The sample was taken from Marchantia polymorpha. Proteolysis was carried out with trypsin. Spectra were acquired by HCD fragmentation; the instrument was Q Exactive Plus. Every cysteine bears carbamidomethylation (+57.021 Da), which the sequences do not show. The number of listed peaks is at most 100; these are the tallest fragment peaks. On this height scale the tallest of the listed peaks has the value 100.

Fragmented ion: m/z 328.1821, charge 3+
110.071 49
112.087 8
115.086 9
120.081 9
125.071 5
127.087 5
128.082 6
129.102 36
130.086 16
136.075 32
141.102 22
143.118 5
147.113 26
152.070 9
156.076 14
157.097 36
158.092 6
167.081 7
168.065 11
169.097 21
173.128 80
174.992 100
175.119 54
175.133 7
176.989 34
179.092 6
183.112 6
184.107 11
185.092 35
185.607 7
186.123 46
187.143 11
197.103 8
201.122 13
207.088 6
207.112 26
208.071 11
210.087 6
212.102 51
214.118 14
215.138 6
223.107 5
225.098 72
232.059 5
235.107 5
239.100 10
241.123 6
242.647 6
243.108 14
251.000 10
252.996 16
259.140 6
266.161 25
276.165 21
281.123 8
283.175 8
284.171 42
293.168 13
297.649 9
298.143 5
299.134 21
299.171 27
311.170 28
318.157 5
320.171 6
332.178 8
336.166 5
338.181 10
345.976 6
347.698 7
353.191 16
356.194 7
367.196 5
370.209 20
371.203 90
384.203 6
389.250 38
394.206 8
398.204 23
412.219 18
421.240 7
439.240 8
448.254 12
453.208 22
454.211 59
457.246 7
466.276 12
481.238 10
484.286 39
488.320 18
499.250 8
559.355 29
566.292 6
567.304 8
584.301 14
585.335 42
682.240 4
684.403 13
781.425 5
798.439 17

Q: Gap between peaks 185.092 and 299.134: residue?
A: The gap is 114.042, which matches asparagine (N), residue mass 114.043.

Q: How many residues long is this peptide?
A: Length: 9 residues.

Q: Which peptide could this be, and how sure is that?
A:
1) SPNVTLSHK	99%

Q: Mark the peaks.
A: y3 at 371.20 | Imm-H at 110.07 | y2 at 284.17 | y5 at 585.34 | y4 at 484.29 | a2 at 157.10 | y1-H2O at 129.10 | b2 at 185.09 | int PNV at 311.17 | y8 3+ at 299.17 | y1 at 147.11 | y2-H2O at 266.16 | b4 at 398.20 | b3 at 299.13 | a4 at 370.21 | int PNVT at 412.22 | y7 at 798.44 | y1-NH3 at 130.09 | y3-H2O at 353.19 | y5 2+ at 293.17 | y6 at 684.40 | y4-H2O at 466.28 | y8 2+ at 448.25 | b5-H2O at 481.24 | int LSH at 338.18 | b5 at 499.25 | b3-H2O at 281.12 | b2-H2O at 167.08 | y4 2+ at 242.65 | int LSH-H2O at 320.17 | y7-NH3 at 781.43